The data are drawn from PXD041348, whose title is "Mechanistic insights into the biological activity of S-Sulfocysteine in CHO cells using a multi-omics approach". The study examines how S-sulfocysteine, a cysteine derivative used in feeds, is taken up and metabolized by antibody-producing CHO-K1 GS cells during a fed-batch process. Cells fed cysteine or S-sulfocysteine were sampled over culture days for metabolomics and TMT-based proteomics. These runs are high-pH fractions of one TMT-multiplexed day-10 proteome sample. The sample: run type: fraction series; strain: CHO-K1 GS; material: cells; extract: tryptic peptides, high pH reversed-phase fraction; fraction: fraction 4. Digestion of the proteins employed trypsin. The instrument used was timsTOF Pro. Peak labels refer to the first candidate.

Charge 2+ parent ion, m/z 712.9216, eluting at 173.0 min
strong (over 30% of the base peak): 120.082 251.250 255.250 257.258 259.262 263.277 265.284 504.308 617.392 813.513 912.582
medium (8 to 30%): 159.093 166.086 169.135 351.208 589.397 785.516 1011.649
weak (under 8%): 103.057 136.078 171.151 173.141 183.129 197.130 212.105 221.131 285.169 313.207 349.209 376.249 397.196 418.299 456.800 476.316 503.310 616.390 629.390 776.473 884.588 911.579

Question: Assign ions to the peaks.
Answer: y1 at 166.086, b1 at 376.249, b2 at 504.308, b3 at 617.392, b5 at 813.513, b6 at 912.582, b7 at 1011.649, a2 at 476.316, a3 at 589.397, a5 at 785.516, a6 at 884.588, int PV-CO at 169.135, int PV at 197.130, F immonium at 120.082

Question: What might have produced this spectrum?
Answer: [+304.2071]-AQLPVVVFTF, 0.99

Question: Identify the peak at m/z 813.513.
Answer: The peak at m/z 813.513 comes from b5, that is, the first 5 residues (AQLPV), charge 1+.

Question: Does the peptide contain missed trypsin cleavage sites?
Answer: No.